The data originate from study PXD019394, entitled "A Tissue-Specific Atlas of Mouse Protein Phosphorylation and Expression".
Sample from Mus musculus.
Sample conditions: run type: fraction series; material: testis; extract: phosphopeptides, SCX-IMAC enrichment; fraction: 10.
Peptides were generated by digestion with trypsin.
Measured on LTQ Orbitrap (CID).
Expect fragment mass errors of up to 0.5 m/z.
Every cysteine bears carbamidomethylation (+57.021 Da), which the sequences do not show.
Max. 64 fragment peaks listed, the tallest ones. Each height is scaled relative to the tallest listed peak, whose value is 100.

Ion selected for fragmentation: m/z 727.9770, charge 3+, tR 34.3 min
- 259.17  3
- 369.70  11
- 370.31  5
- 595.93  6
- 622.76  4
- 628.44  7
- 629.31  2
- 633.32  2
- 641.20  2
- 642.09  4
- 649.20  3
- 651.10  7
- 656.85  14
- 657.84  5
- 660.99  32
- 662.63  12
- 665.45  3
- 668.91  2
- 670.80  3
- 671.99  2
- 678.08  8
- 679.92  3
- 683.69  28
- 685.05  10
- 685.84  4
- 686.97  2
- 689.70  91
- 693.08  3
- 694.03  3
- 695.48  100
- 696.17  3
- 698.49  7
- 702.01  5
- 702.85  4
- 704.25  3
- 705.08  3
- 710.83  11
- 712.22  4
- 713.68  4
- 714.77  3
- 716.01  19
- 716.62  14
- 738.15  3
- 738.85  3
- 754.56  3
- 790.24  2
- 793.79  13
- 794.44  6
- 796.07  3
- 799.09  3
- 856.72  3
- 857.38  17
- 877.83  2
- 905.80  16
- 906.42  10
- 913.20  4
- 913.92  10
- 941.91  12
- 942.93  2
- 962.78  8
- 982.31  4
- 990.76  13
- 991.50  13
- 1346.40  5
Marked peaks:
369.70 y7++
633.32 y11++
702.01 y12++ +H
793.79 y14++ +PS
905.80 y16++ +GS[Phospho]
962.78 y17++ +L
990.76 y18++ +G
660.99 y18+++
259.17 b3 +NSG
857.38 y16-H3PO4++
913.92 y17-H3PO4++
941.91 y18-H3PO4++
1346.40 b13-H3PO4
695.48 precursor-H3PO4+++
Proposed peptides:
#1 NSGLGS[Phospho]PSHLCS[Phospho]SPPGPSRK (70%)
#2 NSGLGS[Phospho]PSHLCSS[Phospho]PPGPSRK (25%)
Protein match: RING finger protein unkempt homolog (Unk, Q8BL48)
Position in protein: 373-392
Taxon: Mus musculus
Neutral mass: 2180.909 Da